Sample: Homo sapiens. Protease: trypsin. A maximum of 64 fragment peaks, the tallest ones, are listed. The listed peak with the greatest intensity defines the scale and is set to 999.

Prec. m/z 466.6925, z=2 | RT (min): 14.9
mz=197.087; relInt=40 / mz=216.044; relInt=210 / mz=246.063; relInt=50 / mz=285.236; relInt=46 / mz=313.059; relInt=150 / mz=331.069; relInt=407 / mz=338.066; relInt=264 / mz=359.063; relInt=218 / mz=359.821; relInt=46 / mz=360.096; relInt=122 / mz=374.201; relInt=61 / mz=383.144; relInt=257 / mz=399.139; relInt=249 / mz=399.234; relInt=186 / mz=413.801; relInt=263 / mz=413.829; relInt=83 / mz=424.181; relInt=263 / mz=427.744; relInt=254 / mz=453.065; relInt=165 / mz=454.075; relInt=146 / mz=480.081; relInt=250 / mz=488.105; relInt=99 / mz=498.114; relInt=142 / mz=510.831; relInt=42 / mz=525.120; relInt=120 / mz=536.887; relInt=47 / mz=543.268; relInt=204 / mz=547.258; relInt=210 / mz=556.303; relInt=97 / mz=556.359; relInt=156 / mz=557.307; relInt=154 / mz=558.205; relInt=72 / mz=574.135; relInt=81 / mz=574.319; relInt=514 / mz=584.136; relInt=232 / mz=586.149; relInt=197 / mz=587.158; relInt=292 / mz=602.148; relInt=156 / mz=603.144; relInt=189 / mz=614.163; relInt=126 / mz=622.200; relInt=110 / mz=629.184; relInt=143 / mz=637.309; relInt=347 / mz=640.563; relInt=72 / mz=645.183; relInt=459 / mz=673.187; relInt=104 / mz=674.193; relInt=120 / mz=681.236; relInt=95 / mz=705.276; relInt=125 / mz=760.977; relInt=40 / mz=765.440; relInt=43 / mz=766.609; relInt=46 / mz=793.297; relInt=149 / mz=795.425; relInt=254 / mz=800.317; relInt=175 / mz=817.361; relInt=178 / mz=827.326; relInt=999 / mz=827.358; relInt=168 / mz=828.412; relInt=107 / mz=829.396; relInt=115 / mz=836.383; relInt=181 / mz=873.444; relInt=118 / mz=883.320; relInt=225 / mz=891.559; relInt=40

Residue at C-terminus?
Residue: lysine (K).

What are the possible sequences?
DY(+79.97)ENAIK
Confidence: 99%

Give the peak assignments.
331.069 → a2+
359.063 → b2+
488.105 → b3+
556.303 → y5-H2O+
574.319 → y5+
584.136 → b4-H2O+
602.148 → b4+
673.187 → b5+
800.317 → y6-NH3+

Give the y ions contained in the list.
y5.

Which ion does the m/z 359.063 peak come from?
mz=359.063; ion=b2+; description=the first 2 residues (DY), charge 1+

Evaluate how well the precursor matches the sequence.
Calculated m/z 466.6917 implies an error of +1.7 ppm.